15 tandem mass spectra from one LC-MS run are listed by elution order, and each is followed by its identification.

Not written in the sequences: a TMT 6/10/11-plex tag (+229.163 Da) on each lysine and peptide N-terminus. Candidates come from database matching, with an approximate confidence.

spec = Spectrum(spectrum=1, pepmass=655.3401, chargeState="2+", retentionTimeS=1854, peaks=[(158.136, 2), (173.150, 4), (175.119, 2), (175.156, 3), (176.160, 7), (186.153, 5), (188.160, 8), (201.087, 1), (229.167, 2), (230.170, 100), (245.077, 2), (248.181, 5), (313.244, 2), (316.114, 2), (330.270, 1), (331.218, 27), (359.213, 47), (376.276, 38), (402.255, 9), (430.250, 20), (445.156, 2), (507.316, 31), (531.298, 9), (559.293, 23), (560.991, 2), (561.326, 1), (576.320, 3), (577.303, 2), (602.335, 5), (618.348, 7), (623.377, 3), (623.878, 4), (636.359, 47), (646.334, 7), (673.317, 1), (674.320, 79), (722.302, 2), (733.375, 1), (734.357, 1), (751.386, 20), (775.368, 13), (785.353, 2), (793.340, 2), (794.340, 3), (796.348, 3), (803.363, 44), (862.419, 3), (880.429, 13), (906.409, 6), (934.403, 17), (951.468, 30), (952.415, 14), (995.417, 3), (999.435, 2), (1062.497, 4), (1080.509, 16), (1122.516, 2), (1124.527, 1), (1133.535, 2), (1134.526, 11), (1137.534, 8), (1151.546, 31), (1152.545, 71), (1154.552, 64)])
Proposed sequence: EAEDEMK
Probability: 99%
Next best: -
Theoretical neutral mass: 1308.6637 Da
What each peak is:
376.276	y1+
507.316	y2+
636.359	y3+
751.386	y4+
880.429	y5+
951.468	y6+
359.213	b1+
430.250	b2+
559.293	b3+
674.320	b4+
803.363	b5+
934.403	b6+
618.348	y3-H2O+
733.375	y4-H2O+
734.357	y4-NH3+
862.419	y5-H2O+
785.353	b5-H2O+
331.218	a1+
402.255	a2+
531.298	a3+
775.368	a5+
906.409	a6+
646.334	p-H2O++
201.087	int. AE
245.077	int. ED
316.114	int. AED
445.156	int. AEDE
230.170	whole tag

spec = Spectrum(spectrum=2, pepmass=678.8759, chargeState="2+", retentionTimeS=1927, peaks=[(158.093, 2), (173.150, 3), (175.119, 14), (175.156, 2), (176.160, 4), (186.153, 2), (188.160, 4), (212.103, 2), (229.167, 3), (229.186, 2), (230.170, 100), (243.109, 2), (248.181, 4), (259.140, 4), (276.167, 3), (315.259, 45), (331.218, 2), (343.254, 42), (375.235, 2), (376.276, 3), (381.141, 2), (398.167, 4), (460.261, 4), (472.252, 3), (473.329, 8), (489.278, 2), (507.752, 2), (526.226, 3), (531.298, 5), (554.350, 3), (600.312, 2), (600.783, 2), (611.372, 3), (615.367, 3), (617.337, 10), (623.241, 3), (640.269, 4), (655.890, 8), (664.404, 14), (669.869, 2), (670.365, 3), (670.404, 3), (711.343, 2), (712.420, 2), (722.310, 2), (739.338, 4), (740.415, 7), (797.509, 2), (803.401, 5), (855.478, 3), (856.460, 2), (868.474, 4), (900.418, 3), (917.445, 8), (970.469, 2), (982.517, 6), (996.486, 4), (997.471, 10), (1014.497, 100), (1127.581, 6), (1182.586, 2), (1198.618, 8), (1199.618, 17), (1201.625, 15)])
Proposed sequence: IPNGEQNVTR
Probability: 99%
Next best: -
Theoretical neutral mass: 1355.7360 Da
What each peak is:
175.119	y1+
276.167	y2+
375.235	y3+
489.278	y4+
617.337	y5+
803.401	y7+
917.445	y8+
1014.497	y9+
507.752	y9++
343.254	b1+
554.350	b3+
611.372	b4+
740.415	b5+
868.474	b6+
982.517	b7+
158.093	y1-NH3+
259.140	y2-NH3+
472.252	y4-NH3+
600.312	y5-NH3+
900.418	y8-NH3+
996.486	y9-H2O+
997.471	y9-NH3+
315.259	a1+
712.420	a5+
669.869	p-H2O++
670.365	p-NH3++
212.103	int. PN
243.109	int. QN
398.167	int. PNGE
526.226	int. PNGEQ
640.269	int. PNGEQN
230.170	whole tag

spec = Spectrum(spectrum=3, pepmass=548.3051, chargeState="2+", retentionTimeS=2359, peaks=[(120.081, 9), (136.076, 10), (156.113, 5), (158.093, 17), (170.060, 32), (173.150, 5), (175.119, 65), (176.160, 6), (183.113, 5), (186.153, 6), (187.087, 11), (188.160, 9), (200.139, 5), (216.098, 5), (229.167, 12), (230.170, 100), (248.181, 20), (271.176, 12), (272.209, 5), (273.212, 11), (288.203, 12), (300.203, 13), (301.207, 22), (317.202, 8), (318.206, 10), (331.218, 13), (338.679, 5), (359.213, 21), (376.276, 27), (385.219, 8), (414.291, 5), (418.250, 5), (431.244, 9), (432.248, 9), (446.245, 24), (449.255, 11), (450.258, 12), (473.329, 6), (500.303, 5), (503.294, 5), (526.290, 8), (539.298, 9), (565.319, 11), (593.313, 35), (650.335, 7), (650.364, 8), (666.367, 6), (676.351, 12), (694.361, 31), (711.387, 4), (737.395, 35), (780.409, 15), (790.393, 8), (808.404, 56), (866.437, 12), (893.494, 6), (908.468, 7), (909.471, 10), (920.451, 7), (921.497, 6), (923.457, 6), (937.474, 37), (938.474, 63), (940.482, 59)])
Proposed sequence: ESFTNLR
Probability: 99%
Next best: -
Theoretical neutral mass: 1094.5923 Da
What each peak is:
175.119	y1+
288.203	y2+
503.294	y4+
650.364	y5+
737.395	y6+
359.213	b1+
446.245	b2+
593.313	b3+
694.361	b4+
808.404	b5+
921.497	b6+
158.093	y1-NH3+
271.176	y2-NH3+
385.219	y3-NH3+
676.351	b4-H2O+
790.393	b5-H2O+
331.218	a1+
418.250	a2+
565.319	a3+
666.367	a4+
780.409	a5+
893.494	a6+
539.298	p-H2O++
120.081	immonium F
230.170	whole tag

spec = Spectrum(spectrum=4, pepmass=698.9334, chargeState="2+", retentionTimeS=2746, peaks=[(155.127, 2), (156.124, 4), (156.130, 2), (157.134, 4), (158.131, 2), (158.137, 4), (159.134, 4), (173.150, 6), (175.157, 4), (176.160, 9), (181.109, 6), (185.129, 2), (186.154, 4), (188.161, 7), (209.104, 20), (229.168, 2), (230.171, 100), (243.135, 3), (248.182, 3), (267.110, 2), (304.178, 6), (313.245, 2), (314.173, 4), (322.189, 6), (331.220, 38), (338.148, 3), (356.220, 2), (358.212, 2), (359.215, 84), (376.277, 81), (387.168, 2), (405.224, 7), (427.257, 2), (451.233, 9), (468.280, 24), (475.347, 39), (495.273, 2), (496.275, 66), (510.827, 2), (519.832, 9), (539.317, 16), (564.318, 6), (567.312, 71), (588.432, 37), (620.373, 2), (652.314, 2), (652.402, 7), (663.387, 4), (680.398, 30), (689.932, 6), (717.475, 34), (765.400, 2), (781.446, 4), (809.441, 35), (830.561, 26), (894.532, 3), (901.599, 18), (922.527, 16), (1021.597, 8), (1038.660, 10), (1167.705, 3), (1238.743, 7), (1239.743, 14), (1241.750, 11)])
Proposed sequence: EHAIELVK
Probability: 99%
Next best: -
Theoretical neutral mass: 1395.8491 Da
What each peak is:
376.277	y1+
475.347	y2+
588.432	y3+
717.475	y4+
830.561	y5+
901.599	y6+
1038.660	y7+
519.832	y7++
359.215	b1+
496.275	b2+
567.312	b3+
680.398	b4+
809.441	b5+
405.224	b5++
922.527	b6+
1021.597	b7+
510.827	y7-H2O++
331.220	a1+
468.280	a2+
539.317	a3+
652.402	a4+
781.446	a5+
894.532	a6+
689.932	p-H2O++
157.134	int. AI-CO
181.109	int. HA-CO
185.129	int. AI
209.104	int. HA
243.135	int. IE
314.173	int. AIE
322.189	int. HAI
356.220	int. IEL
427.257	int. AIEL
451.233	int. HAIE
230.171	whole tag

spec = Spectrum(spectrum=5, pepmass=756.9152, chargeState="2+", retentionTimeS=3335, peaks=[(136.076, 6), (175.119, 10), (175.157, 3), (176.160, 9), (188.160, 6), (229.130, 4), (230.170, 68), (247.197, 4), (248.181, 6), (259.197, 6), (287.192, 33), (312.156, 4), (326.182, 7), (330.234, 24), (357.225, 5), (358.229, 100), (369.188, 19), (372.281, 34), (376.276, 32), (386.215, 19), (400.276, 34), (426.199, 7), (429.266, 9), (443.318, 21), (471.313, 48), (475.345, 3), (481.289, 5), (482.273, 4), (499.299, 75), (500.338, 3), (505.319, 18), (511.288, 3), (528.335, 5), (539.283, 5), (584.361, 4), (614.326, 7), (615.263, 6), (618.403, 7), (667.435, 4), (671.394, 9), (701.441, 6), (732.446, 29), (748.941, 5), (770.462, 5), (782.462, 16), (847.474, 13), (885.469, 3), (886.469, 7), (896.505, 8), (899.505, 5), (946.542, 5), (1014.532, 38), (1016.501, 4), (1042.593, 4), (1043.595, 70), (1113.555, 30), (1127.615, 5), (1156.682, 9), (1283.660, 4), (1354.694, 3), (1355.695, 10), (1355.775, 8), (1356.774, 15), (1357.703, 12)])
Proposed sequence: GLPSSVEDLPGGR
Probability: 99%
Next best: -
Theoretical neutral mass: 1511.8147 Da
What each peak is:
175.119	y1+
386.215	y4+
499.299	y5+
614.326	y6+
1016.501	y10+
1113.555	y11+
287.192	b1+
400.276	b2+
584.361	b4+
671.394	b5+
770.462	b6+
899.505	b7+
1014.532	b8+
1127.615	b9+
369.188	y4-NH3+
482.273	y5-NH3+
259.197	a1+
372.281	a2+
615.263	int. PSSVED
230.170	whole tag
Probably co-isolated: QIPVDNIEK (2+), giving y1+ 376.276, b2+ 471.313, y2+ 505.319, y3+ 618.403, b4+ 667.435, y4+ 732.446, b5+ 782.462, y5+ 847.474, b6+ 896.505, y6+ 946.542, y7+ 1043.595, y8+ 1156.682

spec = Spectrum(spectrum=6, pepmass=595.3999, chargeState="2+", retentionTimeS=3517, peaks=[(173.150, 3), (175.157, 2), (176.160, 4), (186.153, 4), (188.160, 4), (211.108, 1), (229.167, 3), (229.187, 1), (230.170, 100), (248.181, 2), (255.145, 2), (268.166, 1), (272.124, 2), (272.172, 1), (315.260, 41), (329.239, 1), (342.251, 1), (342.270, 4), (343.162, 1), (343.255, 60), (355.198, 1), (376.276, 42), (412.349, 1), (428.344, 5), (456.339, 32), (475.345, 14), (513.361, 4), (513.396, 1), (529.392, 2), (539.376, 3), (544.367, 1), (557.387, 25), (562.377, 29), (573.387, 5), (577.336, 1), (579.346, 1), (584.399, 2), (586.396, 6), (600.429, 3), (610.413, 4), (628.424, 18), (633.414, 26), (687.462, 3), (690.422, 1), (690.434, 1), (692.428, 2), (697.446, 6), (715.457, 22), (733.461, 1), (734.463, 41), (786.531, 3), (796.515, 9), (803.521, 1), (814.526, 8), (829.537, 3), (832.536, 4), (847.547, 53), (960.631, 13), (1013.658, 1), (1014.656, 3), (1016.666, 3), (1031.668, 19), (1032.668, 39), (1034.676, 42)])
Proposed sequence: ILTASVK
Probability: 99%
Next best: -
Theoretical neutral mass: 1188.7848 Da
What each peak is:
376.276	y1+
475.345	y2+
562.377	y3+
633.414	y4+
734.463	y5+
847.547	y6+
343.255	b1+
456.339	b2+
557.387	b3+
628.424	b4+
715.457	b5+
814.526	b6+
544.367	y3-H2O+
829.537	y6-H2O+
539.376	b3-H2O+
610.413	b4-H2O+
697.446	b5-H2O+
796.515	b6-H2O+
315.260	a1+
428.344	a2+
529.392	a3+
600.429	a4+
687.462	a5+
786.531	a6+
586.396	p-H2O++
230.170	whole tag

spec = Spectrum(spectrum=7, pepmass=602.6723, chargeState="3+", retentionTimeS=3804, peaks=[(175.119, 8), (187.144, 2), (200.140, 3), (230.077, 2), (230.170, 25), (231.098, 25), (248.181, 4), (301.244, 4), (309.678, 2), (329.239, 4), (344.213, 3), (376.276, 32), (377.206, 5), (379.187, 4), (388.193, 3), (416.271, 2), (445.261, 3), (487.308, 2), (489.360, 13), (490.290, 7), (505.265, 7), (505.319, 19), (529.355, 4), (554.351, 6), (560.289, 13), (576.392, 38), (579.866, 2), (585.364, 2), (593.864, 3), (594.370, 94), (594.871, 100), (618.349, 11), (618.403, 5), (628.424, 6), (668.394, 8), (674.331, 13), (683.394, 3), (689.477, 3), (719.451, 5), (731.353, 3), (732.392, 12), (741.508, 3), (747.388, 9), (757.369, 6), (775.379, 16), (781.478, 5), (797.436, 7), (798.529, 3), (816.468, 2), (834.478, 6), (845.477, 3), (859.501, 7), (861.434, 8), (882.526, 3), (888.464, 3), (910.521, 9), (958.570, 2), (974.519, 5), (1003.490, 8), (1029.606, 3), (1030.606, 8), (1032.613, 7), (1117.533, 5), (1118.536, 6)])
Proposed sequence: NTDNTLDNISLK
Probability: 99%
Next best: -
Theoretical neutral mass: 1804.9936 Da
What each peak is:
376.276	y1+
489.360	y2+
576.392	y3+
689.477	y4+
344.213	b1+
445.261	b2+
560.289	b3+
674.331	b4+
775.379	b5+
888.464	b6+
1003.490	b7+
1117.533	b8+
757.369	b5-H2O+
230.170	whole tag
1118.536	b8+ M+1
Probably co-isolated: M(ox)LQENIDTLEK (3+), giving b2+ 490.290, y2+ 505.319, b3+ 618.349, y3+ 618.403, y4+ 719.451, b4+ 747.388, y5+ 834.478, b5+ 861.434, b6+ 974.519

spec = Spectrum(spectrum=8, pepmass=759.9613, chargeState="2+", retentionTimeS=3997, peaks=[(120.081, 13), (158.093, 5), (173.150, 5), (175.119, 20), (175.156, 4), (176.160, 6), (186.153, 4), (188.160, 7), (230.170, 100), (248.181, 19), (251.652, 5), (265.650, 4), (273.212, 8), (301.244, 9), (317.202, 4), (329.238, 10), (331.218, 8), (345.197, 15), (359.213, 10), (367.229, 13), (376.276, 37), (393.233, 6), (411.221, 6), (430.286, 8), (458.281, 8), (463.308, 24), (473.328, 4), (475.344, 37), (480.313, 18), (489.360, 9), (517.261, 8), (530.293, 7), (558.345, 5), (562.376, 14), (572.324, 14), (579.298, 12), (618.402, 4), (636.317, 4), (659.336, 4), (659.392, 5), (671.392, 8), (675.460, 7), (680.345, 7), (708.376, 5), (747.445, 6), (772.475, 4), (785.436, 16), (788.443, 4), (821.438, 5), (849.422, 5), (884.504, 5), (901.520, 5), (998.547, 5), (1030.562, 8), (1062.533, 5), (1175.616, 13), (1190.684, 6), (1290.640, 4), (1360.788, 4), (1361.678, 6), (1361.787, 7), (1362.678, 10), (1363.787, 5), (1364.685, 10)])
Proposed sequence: VTQTIEEIK
Probability: 99%
Next best: -
Theoretical neutral mass: 1517.9071 Da
What each peak is:
376.276	y1+
489.360	y2+
618.402	y3+
747.445	y4+
1190.684	y8+
329.238	b1+
430.286	b2+
558.345	b3+
659.392	b4+
772.475	b5+
901.520	b6+
1030.562	b7+
301.244	a1+
230.170	whole tag

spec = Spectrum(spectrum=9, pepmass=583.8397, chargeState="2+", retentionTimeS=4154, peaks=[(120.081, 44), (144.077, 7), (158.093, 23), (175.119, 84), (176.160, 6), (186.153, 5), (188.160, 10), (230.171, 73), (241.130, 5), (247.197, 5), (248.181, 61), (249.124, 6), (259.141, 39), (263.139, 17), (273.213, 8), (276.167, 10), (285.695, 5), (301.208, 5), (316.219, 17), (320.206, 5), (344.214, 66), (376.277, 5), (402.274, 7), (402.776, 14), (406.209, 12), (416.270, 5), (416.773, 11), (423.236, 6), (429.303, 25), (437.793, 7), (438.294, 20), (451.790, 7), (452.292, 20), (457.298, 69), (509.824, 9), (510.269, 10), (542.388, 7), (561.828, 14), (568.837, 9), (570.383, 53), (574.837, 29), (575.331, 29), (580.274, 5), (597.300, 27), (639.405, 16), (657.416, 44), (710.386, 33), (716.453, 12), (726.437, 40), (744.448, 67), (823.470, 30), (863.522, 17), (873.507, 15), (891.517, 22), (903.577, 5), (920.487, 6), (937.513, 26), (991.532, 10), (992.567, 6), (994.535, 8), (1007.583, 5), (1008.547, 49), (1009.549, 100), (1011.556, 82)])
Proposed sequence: NLLSSFTR
Probability: 99%
Next best: -
Theoretical neutral mass: 1165.6658 Da
What each peak is:
175.119	y1+
276.167	y2+
423.236	y3+
510.269	y4+
597.300	y5+
710.386	y6+
823.470	y7+
344.214	b1+
457.298	b2+
570.383	b3+
657.416	b4+
744.448	b5+
891.517	b6+
992.567	b7+
158.093	y1-NH3+
259.141	y2-NH3+
406.209	y3-NH3+
580.274	y5-NH3+
639.405	b4-H2O+
726.437	b5-H2O+
873.507	b6-H2O+
316.219	a1+
429.303	a2+
542.388	a3+
716.453	a5+
863.522	a6+
574.837	p-H2O++
575.331	p-NH3++
249.124	int. FT
120.081	immonium F
230.171	whole tag

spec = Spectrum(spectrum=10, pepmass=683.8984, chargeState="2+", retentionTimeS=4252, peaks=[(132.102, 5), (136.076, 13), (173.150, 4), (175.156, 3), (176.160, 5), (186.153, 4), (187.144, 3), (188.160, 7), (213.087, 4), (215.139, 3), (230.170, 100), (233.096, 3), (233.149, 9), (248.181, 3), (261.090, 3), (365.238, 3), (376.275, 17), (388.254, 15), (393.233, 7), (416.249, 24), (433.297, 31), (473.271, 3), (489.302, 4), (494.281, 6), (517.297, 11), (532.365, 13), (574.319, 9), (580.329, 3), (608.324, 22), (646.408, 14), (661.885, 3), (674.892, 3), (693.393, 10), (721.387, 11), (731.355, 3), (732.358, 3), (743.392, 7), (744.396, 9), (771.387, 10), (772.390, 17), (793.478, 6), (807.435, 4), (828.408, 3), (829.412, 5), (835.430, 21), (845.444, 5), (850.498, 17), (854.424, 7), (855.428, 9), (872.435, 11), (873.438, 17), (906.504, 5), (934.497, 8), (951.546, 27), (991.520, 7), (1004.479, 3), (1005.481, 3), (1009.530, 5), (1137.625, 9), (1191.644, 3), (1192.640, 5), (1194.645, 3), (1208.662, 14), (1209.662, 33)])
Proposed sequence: WTGFNVGK
Probability: 99%
Next best: -
Theoretical neutral mass: 1365.7811 Da
What each peak is:
376.275	y1+
433.297	y2+
532.365	y3+
646.408	y4+
793.478	y5+
850.498	y6+
951.546	y7+
416.249	b1+
517.297	b2+
574.319	b3+
721.387	b4+
835.430	b5+
934.497	b6+
991.520	b7+
388.254	a1+
489.302	a2+
693.393	a4+
807.435	a5+
906.504	a6+
674.892	p-H2O++
230.170	whole tag

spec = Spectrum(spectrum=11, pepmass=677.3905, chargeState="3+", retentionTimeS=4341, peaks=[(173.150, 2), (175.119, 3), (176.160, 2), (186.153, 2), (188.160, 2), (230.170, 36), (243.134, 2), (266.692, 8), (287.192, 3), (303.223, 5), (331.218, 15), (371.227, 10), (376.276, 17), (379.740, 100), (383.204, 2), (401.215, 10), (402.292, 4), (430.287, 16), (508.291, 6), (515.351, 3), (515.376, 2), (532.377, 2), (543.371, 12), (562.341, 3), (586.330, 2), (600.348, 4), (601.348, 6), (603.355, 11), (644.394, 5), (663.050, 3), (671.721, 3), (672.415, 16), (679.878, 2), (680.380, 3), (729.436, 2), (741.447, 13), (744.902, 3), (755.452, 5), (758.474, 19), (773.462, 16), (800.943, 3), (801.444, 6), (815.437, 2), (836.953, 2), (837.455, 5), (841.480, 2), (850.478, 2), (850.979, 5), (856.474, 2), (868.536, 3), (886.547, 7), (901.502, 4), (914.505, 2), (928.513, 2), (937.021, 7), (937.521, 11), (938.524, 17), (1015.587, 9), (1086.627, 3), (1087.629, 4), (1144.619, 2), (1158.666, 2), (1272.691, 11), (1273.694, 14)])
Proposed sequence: TVIETLEAADPERK
Probability: 99%
Next best: -
Theoretical neutral mass: 2029.1461 Da
What each peak is:
376.276	y1+
532.377	y2+
266.692	y2++
758.474	y4+
379.740	y4++
508.291	y7++
1144.619	y8+
679.878	y10++
800.943	y12++
850.478	y13++
331.218	b1+
430.287	b2+
543.371	b3+
672.415	b4+
773.462	b5+
886.547	b6+
1015.587	b7+
1086.627	b8+
1272.691	b10+
515.351	y2-NH3+
644.394	y3-NH3+
741.447	y4-NH3+
371.227	y4-NH3++
856.474	y5-NH3+
755.452	b5-H2O+
868.536	b6-H2O+
303.223	a1+
402.292	a2+
515.376	a3+
671.721	p-NH3+++
243.134	int. IE
383.204	int. PER
230.170	whole tag
680.380	y10++ M+1
1087.629	b8+ M+1
1273.694	b10+ M+1

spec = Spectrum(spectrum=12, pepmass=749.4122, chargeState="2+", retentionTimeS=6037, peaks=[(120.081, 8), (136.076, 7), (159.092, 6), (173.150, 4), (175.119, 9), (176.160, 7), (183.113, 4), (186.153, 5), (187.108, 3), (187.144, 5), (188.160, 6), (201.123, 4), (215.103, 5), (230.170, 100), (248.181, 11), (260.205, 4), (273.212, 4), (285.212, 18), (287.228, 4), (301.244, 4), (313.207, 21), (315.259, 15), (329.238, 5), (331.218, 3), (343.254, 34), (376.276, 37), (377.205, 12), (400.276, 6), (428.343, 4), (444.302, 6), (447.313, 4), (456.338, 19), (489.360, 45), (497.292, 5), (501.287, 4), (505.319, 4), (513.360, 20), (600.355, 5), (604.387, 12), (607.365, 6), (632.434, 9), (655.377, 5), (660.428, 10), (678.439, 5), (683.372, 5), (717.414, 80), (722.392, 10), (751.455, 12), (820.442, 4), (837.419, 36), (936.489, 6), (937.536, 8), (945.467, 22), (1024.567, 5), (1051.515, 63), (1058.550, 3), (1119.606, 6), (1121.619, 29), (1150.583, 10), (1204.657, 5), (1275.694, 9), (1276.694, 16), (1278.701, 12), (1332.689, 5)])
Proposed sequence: M(ox)PSWFDLK
Probability: 99%
Next best: -
Theoretical neutral mass: 1496.8103 Da
What each peak is:
376.276	y1+
489.360	y2+
604.387	y3+
751.455	y4+
937.536	y5+
1024.567	y6+
1121.619	y7+
377.205	b1+
497.292	b3-CH4SO+
683.372	b4-CH4SO+
945.467	b6-CH4SO+
1058.550	b7-CH4SO+
717.414	p-CH4SO++
120.081	immonium F
159.092	immonium W
230.170	whole tag

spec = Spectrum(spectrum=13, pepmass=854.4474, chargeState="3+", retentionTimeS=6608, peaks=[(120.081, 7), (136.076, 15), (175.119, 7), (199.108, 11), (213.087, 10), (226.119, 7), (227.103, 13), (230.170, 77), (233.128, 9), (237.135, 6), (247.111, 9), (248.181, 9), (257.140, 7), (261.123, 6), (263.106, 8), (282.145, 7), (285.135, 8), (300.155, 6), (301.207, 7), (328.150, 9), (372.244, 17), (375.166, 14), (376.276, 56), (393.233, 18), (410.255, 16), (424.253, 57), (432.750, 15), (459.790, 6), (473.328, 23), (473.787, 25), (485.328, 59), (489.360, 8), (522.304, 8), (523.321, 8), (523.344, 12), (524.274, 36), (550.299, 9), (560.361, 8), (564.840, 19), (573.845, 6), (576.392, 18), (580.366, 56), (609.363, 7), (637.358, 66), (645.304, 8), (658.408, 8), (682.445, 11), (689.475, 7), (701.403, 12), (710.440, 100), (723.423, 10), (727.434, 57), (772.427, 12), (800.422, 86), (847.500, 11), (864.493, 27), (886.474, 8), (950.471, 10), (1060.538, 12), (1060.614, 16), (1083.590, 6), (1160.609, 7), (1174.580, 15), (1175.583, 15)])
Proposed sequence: YMLYPYNPETPVHFGFK
Probability: 99%
Next best: -
Theoretical neutral mass: 2560.3230 Da
What each peak is:
376.276	y1+
523.344	y2+
580.366	y3+
727.434	y4+
864.493	y5+
432.750	y5++
1060.614	y7+
393.233	b1+
524.274	b2+
637.358	b3+
800.422	b4+
1060.538	b6+
1174.580	b7+
609.363	a3+
772.427	a4+
199.108	int. TP
227.103	int. PE
233.128	int. YP-CO
237.135	int. VH
257.140	int. HF-CO
261.123	int. YP
285.135	int. HF
328.150	int. PET
375.166	int. PYN
120.081	immonium F
136.076	immonium Y
230.170	whole tag
1175.583	b7+ M+1

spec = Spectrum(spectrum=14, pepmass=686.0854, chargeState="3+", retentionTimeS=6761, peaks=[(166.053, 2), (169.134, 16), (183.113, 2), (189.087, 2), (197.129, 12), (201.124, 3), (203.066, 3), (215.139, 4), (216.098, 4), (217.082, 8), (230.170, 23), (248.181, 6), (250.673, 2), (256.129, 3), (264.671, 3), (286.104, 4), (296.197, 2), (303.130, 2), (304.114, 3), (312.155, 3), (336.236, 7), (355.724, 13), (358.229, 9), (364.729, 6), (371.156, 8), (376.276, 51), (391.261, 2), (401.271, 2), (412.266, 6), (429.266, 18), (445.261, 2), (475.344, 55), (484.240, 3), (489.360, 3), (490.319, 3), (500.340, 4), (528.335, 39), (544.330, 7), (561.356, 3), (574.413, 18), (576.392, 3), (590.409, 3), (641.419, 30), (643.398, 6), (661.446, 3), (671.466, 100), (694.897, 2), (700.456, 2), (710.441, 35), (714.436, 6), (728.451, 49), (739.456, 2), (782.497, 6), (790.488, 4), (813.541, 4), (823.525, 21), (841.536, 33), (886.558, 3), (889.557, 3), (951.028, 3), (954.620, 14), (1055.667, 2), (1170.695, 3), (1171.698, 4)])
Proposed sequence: QAVLSLLTDSQPVVK
Probability: 99%
Next best: -
Theoretical neutral mass: 2055.2345 Da
What each peak is:
376.276	y1+
475.344	y2+
574.413	y3+
671.466	y4+
336.236	y4++
886.558	y6+
358.229	b1+
429.266	b2+
528.335	b3+
641.419	b4+
728.451	b5+
841.536	b6+
954.620	b7+
1055.667	b8+
1170.695	b9+
782.497	y5-NH3+
710.441	b5-H2O+
823.525	b6-H2O+
401.271	a2+
500.340	a3+
700.456	a5+
813.541	a6+
169.134	int. PV-CO
183.113	int. LS-H2O
189.087	int. TD-CO
197.129	int. PV
201.124	int. LS
203.066	int. DS
215.139	int. LT
216.098	int. SQ
217.082	int. TD
286.104	int. TDS-H2O
296.197	int. PVV
304.114	int. TDS
230.170	whole tag
1171.698	b9+ M+1

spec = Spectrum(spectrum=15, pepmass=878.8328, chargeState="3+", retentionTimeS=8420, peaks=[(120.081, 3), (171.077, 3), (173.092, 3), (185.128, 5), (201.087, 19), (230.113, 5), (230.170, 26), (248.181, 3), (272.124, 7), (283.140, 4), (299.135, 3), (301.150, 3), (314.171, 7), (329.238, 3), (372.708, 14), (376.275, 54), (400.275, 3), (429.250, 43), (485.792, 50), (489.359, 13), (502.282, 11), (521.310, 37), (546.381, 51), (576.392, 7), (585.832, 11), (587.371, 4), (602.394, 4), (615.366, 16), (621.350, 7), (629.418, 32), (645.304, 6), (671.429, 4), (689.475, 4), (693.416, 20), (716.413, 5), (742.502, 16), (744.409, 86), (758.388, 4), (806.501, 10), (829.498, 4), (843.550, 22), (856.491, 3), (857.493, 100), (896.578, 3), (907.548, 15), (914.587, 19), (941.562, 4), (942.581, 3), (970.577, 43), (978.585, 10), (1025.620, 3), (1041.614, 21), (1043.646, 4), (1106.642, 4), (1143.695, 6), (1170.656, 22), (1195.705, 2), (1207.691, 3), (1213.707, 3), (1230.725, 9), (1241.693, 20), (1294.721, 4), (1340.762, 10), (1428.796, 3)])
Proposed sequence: GTNLELLAEAVSTQATLM(ox)GLK
Probability: 99%
Next best: -
Theoretical neutral mass: 2633.4715 Da
What each peak is:
376.275	y1+
489.359	y2+
546.381	y3+
693.416	y4+
806.501	y5+
907.548	y6+
978.585	y7+
1106.642	y8+
1207.691	y9+
1294.721	y10+
502.282	b3+
615.366	b4+
744.409	b5+
857.493	b6+
970.577	b7+
1041.614	b8+
1170.656	b9+
1241.693	b10+
1340.762	b11+
629.418	y4-CH4SO+
742.502	y5-CH4SO+
843.550	y6-CH4SO+
914.587	y7-CH4SO+
1143.695	y9-CH4SO+
1230.725	y10-CH4SO+
587.371	a4+
716.413	a5+
829.498	a6+
942.581	a7+
173.092	int. AT
185.128	int. LA
201.087	int. AE
230.113	int. TQ
272.124	int. AEA
283.140	int. TQA-H2O
301.150	int. TQA
314.171	int. LAE
230.170	whole tag

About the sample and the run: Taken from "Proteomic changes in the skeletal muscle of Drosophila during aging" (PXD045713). organism=Drosophila melanogaster. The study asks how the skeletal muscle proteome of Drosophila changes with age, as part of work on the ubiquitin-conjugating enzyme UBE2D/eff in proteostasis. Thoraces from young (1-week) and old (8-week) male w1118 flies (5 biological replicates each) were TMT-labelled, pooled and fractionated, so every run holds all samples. The sample: run type: fraction series; strain: w1118; material: thorax (skeletal muscle), male; mixed conditions: age 1 week and 8 weeks; fraction: 15. The digestion used trypsin. MS2 spectra: HCD, acquired on Orbitrap Fusion.